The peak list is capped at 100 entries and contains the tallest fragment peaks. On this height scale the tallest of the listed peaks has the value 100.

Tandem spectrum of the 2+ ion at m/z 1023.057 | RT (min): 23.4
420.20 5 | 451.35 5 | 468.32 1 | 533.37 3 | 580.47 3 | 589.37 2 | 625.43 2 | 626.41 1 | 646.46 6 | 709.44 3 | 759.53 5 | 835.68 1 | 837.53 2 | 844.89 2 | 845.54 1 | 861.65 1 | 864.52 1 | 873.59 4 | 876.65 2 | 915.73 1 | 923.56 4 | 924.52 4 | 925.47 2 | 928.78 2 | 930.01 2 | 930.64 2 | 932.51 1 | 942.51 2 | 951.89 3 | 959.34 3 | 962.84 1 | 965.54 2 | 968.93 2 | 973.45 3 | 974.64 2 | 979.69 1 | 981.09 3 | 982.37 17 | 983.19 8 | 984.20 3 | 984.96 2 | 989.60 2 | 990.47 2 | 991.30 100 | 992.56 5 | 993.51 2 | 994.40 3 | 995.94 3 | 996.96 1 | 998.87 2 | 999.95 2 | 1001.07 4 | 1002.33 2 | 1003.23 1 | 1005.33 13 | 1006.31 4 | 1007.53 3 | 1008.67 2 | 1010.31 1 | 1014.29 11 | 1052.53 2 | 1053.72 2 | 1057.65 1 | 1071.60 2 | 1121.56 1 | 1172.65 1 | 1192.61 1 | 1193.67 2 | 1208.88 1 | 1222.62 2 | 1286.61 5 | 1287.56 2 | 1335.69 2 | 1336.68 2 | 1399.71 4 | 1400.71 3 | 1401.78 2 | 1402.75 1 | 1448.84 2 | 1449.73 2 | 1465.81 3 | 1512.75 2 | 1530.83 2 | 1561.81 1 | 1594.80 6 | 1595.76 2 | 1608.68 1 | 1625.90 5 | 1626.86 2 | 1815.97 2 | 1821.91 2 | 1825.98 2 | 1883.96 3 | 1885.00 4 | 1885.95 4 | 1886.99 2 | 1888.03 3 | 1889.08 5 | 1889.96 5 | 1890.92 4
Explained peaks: [(451.35, "y_1"), (580.47, "y_2"), (709.44, "y_3"), (837.53, "y_4"), (924.52, "y_5"), (1286.61, "y_8"), (1399.71, "y_9"), (1625.90, "y_11"), (420.20, "b_1"), (533.37, "b_2"), (646.46, "b_3"), (759.53, "b_4"), (873.59, "b_5"), (974.64, "b_6"), (1465.81, "b_10"), (1594.80, "b_11"), (1014.29, "parent-H2O²⁺"), (925.47, "y_5 13C"), (1287.56, "y_8 13C"), (1400.71, "y_9 13C"), (1595.76, "b_11 13C"), (1626.86, "y_11 13C")]
First choice: [TMTpro]-DLLLNTM[Oxidation]SQEEK[TMTpro]
Confidence in the match: 0.99
Also possible: nothing close
PTMs: a TMTpro tag on the N-terminus, oxidation on M7 and a TMTpro tag on K12; Monoisotopic mass: 2044.1008 Da; Intensity explained: 22%; Bonds covered: 11 of 11

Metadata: The analysed material came from Homo sapiens. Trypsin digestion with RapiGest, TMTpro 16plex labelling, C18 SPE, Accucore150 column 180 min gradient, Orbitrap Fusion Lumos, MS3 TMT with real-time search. Experimental condition: strain: HEK293T; material: cultured cells; extract: AHA-labelled newly synthesized proteins, streptavidin enrichment. The protein sample was treated with trypsin for digestion. The measurements used Orbitrap Fusion Lumos as the mass spectrometer and CID for fragmentation. Fragments were measured at unit resolution, so match them within 0.5 m/z.